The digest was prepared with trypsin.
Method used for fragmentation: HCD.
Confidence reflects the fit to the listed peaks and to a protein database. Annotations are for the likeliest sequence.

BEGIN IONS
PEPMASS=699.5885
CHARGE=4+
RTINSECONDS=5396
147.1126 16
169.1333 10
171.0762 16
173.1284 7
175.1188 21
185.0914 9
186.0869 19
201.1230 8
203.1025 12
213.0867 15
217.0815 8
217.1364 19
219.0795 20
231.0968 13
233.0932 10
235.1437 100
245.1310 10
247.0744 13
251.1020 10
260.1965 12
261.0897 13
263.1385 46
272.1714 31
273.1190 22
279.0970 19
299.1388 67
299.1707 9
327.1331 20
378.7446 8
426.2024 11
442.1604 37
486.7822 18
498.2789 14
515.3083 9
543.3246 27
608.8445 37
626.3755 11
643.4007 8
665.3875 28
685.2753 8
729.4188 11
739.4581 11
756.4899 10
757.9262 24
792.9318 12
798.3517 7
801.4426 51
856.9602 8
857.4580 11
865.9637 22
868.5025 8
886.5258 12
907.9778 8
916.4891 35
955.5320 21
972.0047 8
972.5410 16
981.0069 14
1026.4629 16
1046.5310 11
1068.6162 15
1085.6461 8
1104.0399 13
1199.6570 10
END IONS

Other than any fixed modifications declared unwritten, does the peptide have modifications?
No, nothing to report.

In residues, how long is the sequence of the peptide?
It has 23 residues.

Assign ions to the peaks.
m/z 175.1188: y1 +R
m/z 272.1714: y2 +P
m/z 515.3083: y4 +SR
m/z 643.4007: y5 +K
m/z 756.4899: y6 +L
m/z 378.7446: y6++
m/z 486.7822: y8++ +SE
m/z 1085.6461: y9 +L
m/z 543.3246: y9++
m/z 608.8445: y10++ +M
m/z 665.3875: y11++ +L
m/z 729.4188: y12++ +Q
m/z 757.9262: y13++ +G
m/z 801.4426: y14++ +S
m/z 865.9637: y15++ +E
m/z 916.4891: y16++ +T
m/z 981.0069: y17++ +E
m/z 1046.5310: y18++ +M
m/z 1104.0399: y19++ +D
m/z 263.1385: b2 +VY
m/z 426.2024: b3 +Y
m/z 498.2789: y4-NH3
m/z 626.3755: y5-NH3
m/z 739.4581: y6-NH3
m/z 868.5025: y7-NH3
m/z 955.5320: y8-NH3
m/z 1068.6162: y9-NH3
m/z 1199.6570: y10-NH3
m/z 792.9318: y14-NH3++
m/z 856.9602: y15-H2O++
m/z 857.4580: y15-NH3++
m/z 907.9778: y16-NH3++
m/z 972.0047: y17-H2O++
m/z 245.1310: b2-H2O
m/z 235.1437: a2
m/z 173.1284: internal LS-CO
m/z 186.0869: internal GQ
m/z 201.1230: internal LS
m/z 203.1025: internal ET-CO
m/z 213.0867: internal ET-H2O
m/z 217.0815: internal ES
m/z 219.0795: internal DM-CO
m/z 231.0968: internal ET
m/z 233.0932: internal ME-CO
m/z 247.0744: internal DM
m/z 251.1020: internal YD-CO
m/z 261.0897: internal ME
m/z 273.1190: internal SGQ
m/z 279.0970: internal YD
m/z 299.1388: internal YY-CO
m/z 299.1707: internal GQL
m/z 327.1331: internal YY
m/z 442.1604: internal YYD

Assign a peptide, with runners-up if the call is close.
VYYYDMETESGQLMLSELKSRPR
Assignment confidence: firm
Runners-up: none close

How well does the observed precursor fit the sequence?
Calc. m/z 699.5899, error -2.0 ppm.

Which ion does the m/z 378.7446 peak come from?
The peak at m/z 378.7446 belongs to y6++, i.e. the last 6 residues (LKSRPR), charge 2+.

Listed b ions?
b2 and b3.

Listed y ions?
y1, y2, y4, y5, y6, y8, y9, y10, y11, y12, y13, y14, y15, y16, y17, y18 and y19.